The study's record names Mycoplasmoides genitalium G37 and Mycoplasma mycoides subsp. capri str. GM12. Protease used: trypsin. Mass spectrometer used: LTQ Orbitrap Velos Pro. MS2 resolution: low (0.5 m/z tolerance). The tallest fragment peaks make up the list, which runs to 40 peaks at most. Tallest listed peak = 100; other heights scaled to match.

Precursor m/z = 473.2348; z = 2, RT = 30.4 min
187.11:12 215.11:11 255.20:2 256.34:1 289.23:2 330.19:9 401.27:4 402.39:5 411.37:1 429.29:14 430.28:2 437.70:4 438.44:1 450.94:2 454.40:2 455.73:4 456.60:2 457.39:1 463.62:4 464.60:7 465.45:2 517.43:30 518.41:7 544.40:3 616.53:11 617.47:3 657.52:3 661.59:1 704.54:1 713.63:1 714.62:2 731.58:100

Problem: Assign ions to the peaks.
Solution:
y3 402.39
y4 517.43
y5 616.53
y6 731.58
b2 215.11
b3 330.19
b4 429.29
b5 544.40
b6 657.52
a2 187.11
a4 401.27
p-H2O++ 464.60
b4 isotope 430.28
y4 isotope 518.41
y5 isotope 617.47

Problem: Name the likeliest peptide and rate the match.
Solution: DVDVDLNR [almost certain, 99%]

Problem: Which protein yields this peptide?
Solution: Thioredoxin (trxA, A0AAE2EII2, Mycoplasma mycoides), residues 55 to 62.

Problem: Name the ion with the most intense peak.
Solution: m/z 731.58 = y6; the last 6 residues (DVDLNR), charge 1+.

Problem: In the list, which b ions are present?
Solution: b2, b3, b4, b5 and b6.

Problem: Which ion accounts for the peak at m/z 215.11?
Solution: The peak at m/z 215.11 is b2: the first 2 residues (DV), charge 1+.